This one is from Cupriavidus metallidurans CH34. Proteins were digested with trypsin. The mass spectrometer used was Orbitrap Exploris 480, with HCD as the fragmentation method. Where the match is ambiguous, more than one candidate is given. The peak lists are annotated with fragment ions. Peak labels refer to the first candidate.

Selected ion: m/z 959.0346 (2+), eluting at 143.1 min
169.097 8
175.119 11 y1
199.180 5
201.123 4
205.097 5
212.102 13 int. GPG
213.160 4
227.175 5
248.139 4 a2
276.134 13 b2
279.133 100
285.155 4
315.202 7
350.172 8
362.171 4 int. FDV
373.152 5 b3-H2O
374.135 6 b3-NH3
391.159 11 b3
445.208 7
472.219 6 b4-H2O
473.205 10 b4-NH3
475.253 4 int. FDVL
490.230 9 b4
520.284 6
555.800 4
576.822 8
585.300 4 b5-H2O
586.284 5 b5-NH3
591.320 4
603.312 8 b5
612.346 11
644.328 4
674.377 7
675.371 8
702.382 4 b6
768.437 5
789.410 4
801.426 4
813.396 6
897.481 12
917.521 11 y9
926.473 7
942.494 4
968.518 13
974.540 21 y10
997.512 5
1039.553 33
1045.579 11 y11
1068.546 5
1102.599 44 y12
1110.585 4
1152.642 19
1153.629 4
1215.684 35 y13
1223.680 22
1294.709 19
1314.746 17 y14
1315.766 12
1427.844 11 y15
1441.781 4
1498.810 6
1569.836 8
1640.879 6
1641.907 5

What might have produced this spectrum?
QFDVLVIGAGPGGYIAAIR, 99%

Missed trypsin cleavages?
No missed sites.

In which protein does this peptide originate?
Dihydrolipoyl dehydrogenase (odhL, Q1LLP9), residues 4 to 22.

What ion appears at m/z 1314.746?
m/z 1314.746 is labelled y14, which refers to the last 14 residues (VIGAGPGGYIAAIR), charge 1+.